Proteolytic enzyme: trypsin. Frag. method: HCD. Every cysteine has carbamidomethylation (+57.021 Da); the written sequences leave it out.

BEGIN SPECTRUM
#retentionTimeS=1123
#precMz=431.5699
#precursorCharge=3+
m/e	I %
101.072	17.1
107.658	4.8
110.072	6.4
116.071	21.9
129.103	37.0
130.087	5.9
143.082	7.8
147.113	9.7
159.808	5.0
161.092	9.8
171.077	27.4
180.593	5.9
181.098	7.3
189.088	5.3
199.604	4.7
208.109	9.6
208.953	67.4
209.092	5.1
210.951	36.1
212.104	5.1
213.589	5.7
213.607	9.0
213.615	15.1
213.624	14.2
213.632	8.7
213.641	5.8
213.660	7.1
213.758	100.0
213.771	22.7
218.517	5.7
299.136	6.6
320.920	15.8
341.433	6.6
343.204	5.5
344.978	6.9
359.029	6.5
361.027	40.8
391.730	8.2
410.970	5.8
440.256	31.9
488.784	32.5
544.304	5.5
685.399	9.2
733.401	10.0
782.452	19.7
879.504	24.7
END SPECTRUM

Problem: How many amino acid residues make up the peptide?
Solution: The peptide is 12 residues long.

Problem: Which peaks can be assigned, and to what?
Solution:
y1+ 147.11
y6+ 685.40
y6++ 343.20
y7+ 782.45
y7++ 391.73
y8+ 879.50
y8++ 440.26
y9++ 488.78
b2+ 189.09
y1-H2O+ 129.10
y1-NH3+ 130.09
y10-NH3++ 544.30
b2-H2O+ 171.08
b3-H2O+ 299.14
a2+ 161.09
imm. Q 101.07
imm. H 110.07

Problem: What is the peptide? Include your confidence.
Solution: STQPPPHSSVKK
P(correct): 0.99

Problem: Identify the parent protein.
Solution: Arf-GAP domain and FG repeat-containing protein 2 (AGFG2, O95081, Homo sapiens), residues 209 to 220.